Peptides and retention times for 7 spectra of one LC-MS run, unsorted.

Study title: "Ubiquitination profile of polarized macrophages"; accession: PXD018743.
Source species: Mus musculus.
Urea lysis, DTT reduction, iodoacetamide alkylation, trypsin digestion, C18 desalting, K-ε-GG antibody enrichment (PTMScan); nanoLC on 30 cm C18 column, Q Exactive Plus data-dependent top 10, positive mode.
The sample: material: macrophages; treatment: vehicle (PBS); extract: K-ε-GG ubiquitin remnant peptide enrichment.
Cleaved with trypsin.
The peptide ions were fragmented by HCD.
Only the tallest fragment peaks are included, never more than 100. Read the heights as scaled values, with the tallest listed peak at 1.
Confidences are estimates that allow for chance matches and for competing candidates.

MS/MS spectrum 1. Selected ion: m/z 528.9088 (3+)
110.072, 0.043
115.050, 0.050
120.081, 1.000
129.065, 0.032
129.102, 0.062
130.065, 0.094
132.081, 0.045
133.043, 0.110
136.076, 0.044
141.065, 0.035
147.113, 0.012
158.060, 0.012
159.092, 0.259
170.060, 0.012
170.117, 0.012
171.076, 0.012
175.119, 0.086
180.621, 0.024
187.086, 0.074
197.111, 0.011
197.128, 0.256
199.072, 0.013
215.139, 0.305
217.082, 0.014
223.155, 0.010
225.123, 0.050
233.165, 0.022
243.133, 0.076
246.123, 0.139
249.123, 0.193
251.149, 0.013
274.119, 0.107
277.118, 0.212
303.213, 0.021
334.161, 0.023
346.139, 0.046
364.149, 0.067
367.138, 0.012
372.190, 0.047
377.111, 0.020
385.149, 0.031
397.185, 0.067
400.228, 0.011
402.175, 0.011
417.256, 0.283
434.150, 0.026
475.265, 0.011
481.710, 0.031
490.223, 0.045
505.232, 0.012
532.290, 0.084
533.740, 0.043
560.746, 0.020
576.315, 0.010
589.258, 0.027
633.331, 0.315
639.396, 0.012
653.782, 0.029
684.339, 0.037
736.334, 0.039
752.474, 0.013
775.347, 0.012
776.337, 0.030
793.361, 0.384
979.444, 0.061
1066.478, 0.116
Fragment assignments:
175.119 → y1 +R
417.256 → y2 +K(gg)
633.331 → y4 +TD
793.361 → y5 +C(cam)
397.185 → y5++
979.444 → y6 +W
490.223 → y6++
1066.478 → y7 +S
533.740 → y7++
243.133 → b2 +EL
400.228 → y2-NH3
775.347 → y5-H2O
776.337 → y5-NH3
481.710 → y6-NH3++
589.258 → y8-H2O++
225.123 → b2-H2O
372.190 → b3-H2O
215.139 → a2
199.072 → int(ES-H2O)
217.082 → int(ES)
246.123 → int(SW-CO)
249.123 → int(FE-CO)
274.119 → int(SW)
277.118 → int(FE)
346.139 → int(FES-H2O)
364.149 → int(FES)
377.111 → int(C(cam)TD)
434.150 → int(SWC(cam))
120.081 → immonium F
133.043 → immonium C(cam)
159.092 → immonium W
Peptide call: ELFESWC(cam)TDK(gg)R
Estimated confidence: almost certain, 99%
RT: 52.7 min

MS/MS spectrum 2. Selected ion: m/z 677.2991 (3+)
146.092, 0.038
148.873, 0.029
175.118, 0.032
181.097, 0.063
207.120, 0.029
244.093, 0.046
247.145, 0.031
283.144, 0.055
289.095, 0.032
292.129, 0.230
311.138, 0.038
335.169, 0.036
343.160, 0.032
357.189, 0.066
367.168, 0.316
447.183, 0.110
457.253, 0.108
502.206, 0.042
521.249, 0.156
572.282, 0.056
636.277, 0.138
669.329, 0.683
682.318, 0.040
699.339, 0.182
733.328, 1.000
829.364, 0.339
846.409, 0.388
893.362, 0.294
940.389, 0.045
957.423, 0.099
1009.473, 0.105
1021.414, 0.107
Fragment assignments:
175.118 → y1 +R
521.249 → y4 +QM(ox)A
636.277 → y5 +D
733.328 → y6 +P
367.168 → y6++
893.362 → y7 +C(cam)
447.183 → y7++
1021.414 → y8 +Q
357.189 → b2 +NK(gg)
699.339 → b5 +NEV
846.409 → b6 +F
1009.473 → b7 +Y
457.253 → y4-CH4SO
669.329 → y6-CH4SO
335.169 → y6-CH4SO++
829.364 → y7-CH4SO
957.423 → y8-CH4SO
502.206 → y8-H2O++
292.129 → b4-NH3++
682.318 → b5-NH3
244.093 → int(NE)
247.145 → int(VF)
283.144 → int(FY-CO)
289.095 → int(QC(cam))
311.138 → int(FY)
343.160 → int(NEV)
Peptide call: NK(gg)NEVFYQC(cam)PDQM(ox)AR
Estimated confidence: almost certain, 99%
RT: 37.6 min

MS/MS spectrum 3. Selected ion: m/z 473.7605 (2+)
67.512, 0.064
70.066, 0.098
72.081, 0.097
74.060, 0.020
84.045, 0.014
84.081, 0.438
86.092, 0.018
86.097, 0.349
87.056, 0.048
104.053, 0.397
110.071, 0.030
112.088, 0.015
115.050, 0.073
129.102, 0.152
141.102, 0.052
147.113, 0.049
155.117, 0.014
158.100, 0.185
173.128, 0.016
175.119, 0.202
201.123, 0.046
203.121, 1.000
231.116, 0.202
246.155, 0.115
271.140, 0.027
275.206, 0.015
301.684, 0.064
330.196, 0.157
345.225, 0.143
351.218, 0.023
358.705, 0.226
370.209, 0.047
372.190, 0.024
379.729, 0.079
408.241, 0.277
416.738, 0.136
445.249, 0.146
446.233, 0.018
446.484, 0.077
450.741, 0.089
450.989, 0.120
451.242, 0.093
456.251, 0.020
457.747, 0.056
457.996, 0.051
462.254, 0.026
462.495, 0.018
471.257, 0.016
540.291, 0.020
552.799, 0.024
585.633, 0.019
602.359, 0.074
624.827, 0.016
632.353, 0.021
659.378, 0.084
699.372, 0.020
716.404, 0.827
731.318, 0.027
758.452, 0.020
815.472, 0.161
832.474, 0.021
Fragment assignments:
175.119 → y1 +R
246.155 → y2 +A
345.225 → y3 +V
716.404 → y5 +K(gg)E
358.705 → y5++
815.472 → y6 +V
408.241 → y6++
231.116 → b2 +MV
456.251 → y4-H2O
699.372 → y5-NH3
203.121 → a2
372.190 → int(K(gg)E)
471.257 → int(VK(gg)E)
72.081 → immonium V
84.045 → immonium E-H2O
104.053 → immonium M
112.088 → immonium R-NH3
Peptide call: MVK(gg)EVAR
Estimated confidence: highly likely, 95%
RT: 20.2 min

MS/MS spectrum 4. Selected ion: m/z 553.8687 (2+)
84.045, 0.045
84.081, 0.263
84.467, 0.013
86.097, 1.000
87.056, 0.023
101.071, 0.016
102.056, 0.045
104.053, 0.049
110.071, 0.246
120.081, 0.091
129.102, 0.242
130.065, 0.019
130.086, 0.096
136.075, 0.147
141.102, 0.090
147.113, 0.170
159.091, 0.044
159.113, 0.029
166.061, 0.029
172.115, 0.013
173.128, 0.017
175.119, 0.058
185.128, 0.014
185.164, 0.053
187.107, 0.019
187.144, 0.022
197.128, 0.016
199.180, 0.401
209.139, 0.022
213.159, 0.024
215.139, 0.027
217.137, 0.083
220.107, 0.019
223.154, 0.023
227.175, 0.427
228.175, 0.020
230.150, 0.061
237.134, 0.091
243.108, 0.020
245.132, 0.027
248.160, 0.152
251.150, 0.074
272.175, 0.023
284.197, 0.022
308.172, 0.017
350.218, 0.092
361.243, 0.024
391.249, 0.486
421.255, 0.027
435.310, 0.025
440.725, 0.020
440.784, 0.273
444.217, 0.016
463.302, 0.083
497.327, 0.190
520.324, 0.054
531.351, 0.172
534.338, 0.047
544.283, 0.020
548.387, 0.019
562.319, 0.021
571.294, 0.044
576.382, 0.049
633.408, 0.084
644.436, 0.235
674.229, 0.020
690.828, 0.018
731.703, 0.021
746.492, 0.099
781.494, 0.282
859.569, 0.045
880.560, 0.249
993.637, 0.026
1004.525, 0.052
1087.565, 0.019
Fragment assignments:
147.113 → y1 +K
248.160 → y2 +T
361.243 → y3 +L
531.351 → y5 +GL
644.436 → y6 +L
781.494 → y7 +H
391.249 → y7++
880.560 → y8 +V
440.784 → y8++
993.637 → y9 +L
497.327 → y9++
227.175 → b2 +IL
463.302 → b4 +VH
576.382 → b5 +L
633.408 → b6 +G
746.492 → b7 +L
859.569 → b8 +L
129.102 → y1-H2O
130.086 → y1-NH3
230.150 → y2-H2O
199.180 → a2
435.310 → a4
548.387 → a5
185.164 → int(LV-CO)
187.144 → int(LT-CO)
197.128 → int(LT-H2O)
209.139 → int(VH-CO)
213.159 → int(LV)
215.139 → int(LT)
223.154 → int(HL-CO)
237.134 → int(VH)
251.150 → int(HL)
284.197 → int(LGL)
308.172 → int(HLG)
350.218 → int(LVH)
421.255 → int(HLGL)
84.081 → immonium K-NH3
86.097 → immonium L/I
110.071 → immonium H
Peptide call: ILVHLGLLTK
Estimated confidence: almost certain, 99%
RT: 60.6 min

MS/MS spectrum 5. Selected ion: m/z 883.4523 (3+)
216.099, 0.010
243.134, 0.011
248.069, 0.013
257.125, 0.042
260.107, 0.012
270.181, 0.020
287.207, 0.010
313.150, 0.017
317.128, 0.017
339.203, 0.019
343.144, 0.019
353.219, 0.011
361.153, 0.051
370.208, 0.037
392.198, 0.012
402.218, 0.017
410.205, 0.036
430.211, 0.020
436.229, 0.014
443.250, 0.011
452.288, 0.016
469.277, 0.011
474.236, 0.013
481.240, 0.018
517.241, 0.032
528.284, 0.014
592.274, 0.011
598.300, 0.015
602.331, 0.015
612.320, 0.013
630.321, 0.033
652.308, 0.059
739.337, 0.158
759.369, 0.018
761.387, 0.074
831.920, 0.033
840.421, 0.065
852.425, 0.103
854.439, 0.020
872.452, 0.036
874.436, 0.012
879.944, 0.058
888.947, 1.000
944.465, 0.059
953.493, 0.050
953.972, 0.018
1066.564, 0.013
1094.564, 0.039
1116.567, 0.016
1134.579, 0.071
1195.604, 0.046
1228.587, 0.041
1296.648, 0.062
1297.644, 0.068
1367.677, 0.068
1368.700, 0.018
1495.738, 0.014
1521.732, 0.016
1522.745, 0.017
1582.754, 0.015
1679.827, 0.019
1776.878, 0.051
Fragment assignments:
436.229 → y3 +NFR
652.308 → y5 +SE
739.337 → y6 +S
852.425 → y7 +L
1094.564 → y8 +K(gg)
1195.604 → y9 +T
598.300 → y9++
1296.648 → y10 +T
1367.677 → y11 +A
1495.738 → y12 +Q
1582.754 → y13 +S
1679.827 → y14 +P
840.421 → y14++
1776.878 → y15 +P
888.947 → y15++
270.181 → b3 +IGV
430.211 → b4 +C(cam)
517.241 → b5 +S
630.321 → b6 +L
872.452 → b8 +LE
1066.564 → b10 +PP
831.920 → y14-NH3++
879.944 → y15-H2O++
944.465 → y16-H2O++
612.320 → b6-H2O
854.439 → b8-H2O
1228.587 → b22-H2O++
402.218 → a4
602.331 → a6
216.099 → int(SQ)
243.134 → int(LE)
248.069 → int(C(cam)S)
260.107 → int(VC(cam))
313.150 → int(PSQ)
317.128 → int(GVC(cam))
343.144 → int(C(cam)SL-H2O)
361.153 → int(C(cam)SL)
410.205 → int(PPSQ)
443.250 → int(SLLE)
474.236 → int(C(cam)SLL)
481.240 → int(PPSQA)
1297.644 → y10 M+1
Peptide call: IGVC(cam)SLLEPPSQATTK(gg)LSSENFR
Estimated confidence: almost certain, 99%
RT: 66.3 min

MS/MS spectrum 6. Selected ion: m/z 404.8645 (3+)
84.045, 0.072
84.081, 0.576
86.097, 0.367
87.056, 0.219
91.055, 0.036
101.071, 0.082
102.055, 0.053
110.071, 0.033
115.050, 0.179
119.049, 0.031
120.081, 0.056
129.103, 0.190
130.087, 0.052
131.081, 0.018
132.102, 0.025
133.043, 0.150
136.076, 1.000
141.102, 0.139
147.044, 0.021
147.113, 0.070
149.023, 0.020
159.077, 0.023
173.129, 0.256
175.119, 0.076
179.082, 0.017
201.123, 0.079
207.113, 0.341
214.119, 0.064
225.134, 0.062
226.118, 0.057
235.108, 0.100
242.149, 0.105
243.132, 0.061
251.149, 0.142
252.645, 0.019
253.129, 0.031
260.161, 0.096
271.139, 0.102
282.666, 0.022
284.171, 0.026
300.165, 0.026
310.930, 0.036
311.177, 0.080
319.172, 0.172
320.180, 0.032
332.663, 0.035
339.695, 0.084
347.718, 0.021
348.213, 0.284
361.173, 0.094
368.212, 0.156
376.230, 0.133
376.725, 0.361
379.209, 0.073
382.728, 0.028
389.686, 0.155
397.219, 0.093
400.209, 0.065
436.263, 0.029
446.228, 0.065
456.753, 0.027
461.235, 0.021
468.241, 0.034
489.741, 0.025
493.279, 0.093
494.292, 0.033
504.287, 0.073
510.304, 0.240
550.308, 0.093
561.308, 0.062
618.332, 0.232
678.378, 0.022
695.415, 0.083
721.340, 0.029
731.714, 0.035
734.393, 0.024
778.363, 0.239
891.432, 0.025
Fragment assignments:
175.119 → y1 +R
319.172 → y3 +SG
561.308 → y4 +K(gg)
618.332 → y5 +G
778.363 → y6 +C(cam)
389.686 → y6++
446.228 → y7++ +L
489.741 → y8++ +S
235.108 → b2 +YA
207.113 → a2
86.097 → immonium L/I
133.043 → immonium C(cam)
136.076 → immonium Y
Peptide call: YASLC(cam)GK(gg)SGR
Estimated confidence: almost certain, 99%
RT: 24.7 min

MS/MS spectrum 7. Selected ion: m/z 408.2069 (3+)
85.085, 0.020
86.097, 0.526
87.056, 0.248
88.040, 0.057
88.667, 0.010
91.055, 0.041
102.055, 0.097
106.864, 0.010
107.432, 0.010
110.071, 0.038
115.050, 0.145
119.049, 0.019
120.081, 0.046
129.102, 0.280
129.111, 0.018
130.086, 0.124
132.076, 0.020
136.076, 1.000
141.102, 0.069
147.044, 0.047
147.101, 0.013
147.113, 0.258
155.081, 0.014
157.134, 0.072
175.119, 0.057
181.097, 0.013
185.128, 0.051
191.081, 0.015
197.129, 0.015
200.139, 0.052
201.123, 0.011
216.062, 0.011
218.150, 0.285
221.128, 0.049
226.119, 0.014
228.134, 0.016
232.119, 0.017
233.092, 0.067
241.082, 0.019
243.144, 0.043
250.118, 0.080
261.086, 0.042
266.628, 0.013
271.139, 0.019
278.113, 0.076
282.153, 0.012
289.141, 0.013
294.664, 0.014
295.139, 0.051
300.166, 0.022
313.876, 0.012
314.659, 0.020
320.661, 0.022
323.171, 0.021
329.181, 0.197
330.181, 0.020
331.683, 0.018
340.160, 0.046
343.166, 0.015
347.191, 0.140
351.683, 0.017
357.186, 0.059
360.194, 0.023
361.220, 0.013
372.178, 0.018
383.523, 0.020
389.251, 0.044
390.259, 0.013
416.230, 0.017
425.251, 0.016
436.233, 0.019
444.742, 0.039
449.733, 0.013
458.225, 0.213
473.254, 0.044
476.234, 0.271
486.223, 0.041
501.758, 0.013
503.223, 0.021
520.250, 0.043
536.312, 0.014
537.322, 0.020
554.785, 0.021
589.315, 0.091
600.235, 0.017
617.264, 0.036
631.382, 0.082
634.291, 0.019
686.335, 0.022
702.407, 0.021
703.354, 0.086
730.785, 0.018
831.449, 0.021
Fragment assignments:
147.113 → y1 +K
218.150 → y2 +A
347.191 → y3 +E
476.234 → y4 +E
589.315 → y5 +L
703.354 → y6 +N
473.254 → y7++ +K(gg)
278.113 → b2 +YN
520.250 → b3 +K(gg)
634.291 → b4 +N
129.102 → y1-H2O
130.086 → y1-NH3
200.139 → y2-H2O
201.123 → y2-NH3
329.181 → y3-H2O
458.225 → y4-H2O
686.335 → y6-NH3
261.086 → b2-NH3
503.223 → b3-NH3
617.264 → b4-NH3
250.118 → a2
228.134 → int(NL)
357.186 → int(NK(gg))
372.178 → int(LEE)
86.097 → immonium L/I
87.056 → immonium N
102.055 → immonium E
136.076 → immonium Y
Peptide call: YNK(gg)NLEEAK
Estimated confidence: almost certain, 99%
RT: 23.8 min